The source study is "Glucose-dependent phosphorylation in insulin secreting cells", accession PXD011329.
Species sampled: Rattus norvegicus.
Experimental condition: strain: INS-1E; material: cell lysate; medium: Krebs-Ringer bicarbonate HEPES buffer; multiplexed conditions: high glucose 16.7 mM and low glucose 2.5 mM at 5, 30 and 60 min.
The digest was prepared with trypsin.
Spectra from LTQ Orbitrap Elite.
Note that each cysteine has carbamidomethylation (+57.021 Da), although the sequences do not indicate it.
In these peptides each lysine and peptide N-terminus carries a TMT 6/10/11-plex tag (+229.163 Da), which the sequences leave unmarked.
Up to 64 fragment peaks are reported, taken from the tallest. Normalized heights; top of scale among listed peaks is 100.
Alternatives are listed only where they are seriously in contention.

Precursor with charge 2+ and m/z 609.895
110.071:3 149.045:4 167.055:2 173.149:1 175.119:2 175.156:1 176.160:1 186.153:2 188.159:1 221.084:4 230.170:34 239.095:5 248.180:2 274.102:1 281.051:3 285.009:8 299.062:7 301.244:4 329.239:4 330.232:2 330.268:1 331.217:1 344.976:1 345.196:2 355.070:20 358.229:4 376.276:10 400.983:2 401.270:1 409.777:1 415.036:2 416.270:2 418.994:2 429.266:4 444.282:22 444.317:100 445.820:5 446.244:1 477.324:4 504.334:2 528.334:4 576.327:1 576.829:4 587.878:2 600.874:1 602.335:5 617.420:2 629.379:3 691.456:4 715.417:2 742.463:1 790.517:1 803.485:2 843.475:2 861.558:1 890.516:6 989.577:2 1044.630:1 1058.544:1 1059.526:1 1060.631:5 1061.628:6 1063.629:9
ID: QAVTITK 90%
PTMs: only the fixed ones
Share of listed intensity explained: 21%
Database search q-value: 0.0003
Source protein: Deoxynucleoside triphosphate triphosphohydrolase SAMHD1 (Samhd1, D3Z898)
Annotation: 376.276 y1 +K, 477.324 y2 +T, 691.456 y4 +TI, 790.517 y5 +V, 861.558 y6 +A, 358.229 b1 +Q, 429.266 b2 +A, 528.334 b3 +V, 629.379 b4 +T, 742.463 b5 +I, 330.232 a1, 401.270 a2, 230.170 cleaved tag